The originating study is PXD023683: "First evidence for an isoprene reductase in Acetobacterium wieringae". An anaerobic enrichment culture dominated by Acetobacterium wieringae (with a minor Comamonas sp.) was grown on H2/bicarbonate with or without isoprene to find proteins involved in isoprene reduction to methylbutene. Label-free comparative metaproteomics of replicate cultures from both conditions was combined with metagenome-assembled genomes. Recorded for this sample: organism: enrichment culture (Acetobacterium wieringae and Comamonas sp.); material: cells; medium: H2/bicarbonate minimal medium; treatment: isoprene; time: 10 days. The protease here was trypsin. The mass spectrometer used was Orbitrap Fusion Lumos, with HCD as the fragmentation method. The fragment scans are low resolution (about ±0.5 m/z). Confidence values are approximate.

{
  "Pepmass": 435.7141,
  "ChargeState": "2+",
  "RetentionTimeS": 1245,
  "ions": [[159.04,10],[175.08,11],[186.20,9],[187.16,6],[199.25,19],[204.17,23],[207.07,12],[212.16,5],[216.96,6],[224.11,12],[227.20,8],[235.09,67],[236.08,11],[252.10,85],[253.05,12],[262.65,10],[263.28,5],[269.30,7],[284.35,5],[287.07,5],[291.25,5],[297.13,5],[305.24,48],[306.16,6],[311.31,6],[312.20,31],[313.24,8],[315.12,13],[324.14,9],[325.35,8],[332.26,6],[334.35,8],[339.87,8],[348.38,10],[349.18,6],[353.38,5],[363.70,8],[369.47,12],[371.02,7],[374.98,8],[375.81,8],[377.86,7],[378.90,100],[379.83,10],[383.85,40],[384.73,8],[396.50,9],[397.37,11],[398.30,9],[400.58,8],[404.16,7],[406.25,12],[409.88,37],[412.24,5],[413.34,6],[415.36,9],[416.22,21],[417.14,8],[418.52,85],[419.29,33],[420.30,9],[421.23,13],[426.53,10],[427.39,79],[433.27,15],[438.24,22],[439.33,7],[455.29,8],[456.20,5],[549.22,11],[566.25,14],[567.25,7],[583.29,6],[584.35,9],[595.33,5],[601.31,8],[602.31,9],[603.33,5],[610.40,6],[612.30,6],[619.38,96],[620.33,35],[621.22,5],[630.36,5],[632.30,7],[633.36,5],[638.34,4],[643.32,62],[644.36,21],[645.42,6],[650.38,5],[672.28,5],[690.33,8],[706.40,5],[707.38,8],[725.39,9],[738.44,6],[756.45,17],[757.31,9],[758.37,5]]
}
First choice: NHWQTGK, 98%
Mods: none; Calculated mass: 869.4144 Da; Mass error: -0.9 ppm; Cleavages seen: 5 of 6; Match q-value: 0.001; Observed mass: 869.414 Da; Stretches of unproven order: G6-K7
Peak assignments: 204.17 y2 | 305.24 y3 | 433.27 y4 | 619.38 y5 | 756.45 y6 | 378.90 y6 2+ | 252.10 b2 | 438.24 b3 | 566.25 b4 | 186.20 y2-H2O | 416.22 y4-NH3 | 601.31 y5-H2O | 602.31 y5-NH3 | 738.44 y6-H2O | 235.09 b2-NH3 | 421.23 b3-NH3 | 549.22 b4-NH3 | 650.38 b5-NH3 | 706.40 b6-H2O | 707.38 b6-NH3 | 224.11 a2 | 159.04 immonium W | 417.14 y4-NH3 isotope | 439.33 b3 isotope | 603.33 y5-NH3 isotope | 620.33 y5 isotope | 757.31 y6 isotope